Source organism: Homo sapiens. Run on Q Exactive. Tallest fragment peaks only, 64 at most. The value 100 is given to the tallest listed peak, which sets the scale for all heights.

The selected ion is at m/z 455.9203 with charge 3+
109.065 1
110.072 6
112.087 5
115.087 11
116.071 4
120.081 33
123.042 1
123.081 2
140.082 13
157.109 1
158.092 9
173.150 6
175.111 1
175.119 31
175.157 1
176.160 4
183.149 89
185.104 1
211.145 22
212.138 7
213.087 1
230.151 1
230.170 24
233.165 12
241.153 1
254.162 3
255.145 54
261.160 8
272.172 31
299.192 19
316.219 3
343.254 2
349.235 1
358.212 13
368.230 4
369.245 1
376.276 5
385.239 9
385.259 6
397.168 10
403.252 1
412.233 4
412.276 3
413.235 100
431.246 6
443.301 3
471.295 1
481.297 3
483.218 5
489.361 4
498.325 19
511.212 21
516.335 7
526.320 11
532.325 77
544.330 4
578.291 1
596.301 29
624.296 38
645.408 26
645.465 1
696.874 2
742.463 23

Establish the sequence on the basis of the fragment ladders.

The neutral mass is 1364.739 Da for the 3+ precursor at m/z 455.9203.

Series: y; read from: C-terminus; start: water plus a proton (19.018):
y1 175.119: +156.101 = R
y2 272.172: +97.053 = P
y3 385.259: +113.087 = L/I
y4 532.325: +147.066 = F
y5 645.408: +113.083 = L/I
y6 742.463: +97.055 = P
Interval from the last y ion to the full peptide (MH+): 623.28 = residues not identified by this step

The b ladder begins at 1.007 (a proton) and is read from the N-terminus:
b1 397.168: +396.161 = S(+79.97) with the terminal +229.16
b2 511.212: +114.044 = N
b3 624.296: +113.084 = L/I

The spectrum is assigned to [TMT6plex]-S[Phospho]NLPIFLPR, calculated mass 1364.742 Da. The steps do not tell L from I, so the letters chosen there are not shown by the ladders.

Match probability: 99%
Interpreted peaks: 175.119 (y1), 272.172 (y2), 385.259 (y3), 532.325 (y4), 645.408 (y5), 742.463 (y6), 397.168 (b1), 511.212 (b2), 624.296 (b3), 157.109 (y1-H2O), 158.092 (y1-NH3), 254.162 (y2-H2O), 255.145 (y2-NH3), 368.230 (y3-NH3), 413.235 (b2-H3PO4), 526.320 (b3-H3PO4), 483.218 (a2), 596.301 (a3), 183.149 (internal-LP-CO), 211.145 (internal-LP), 233.165 (internal-IF-CO), 261.160 (internal-IF), 358.212 (internal-PIF), 471.295 (internal-LPIF), 112.087 (Imm-R-NH3), 120.081 (Imm-F), 230.170 (intact tag)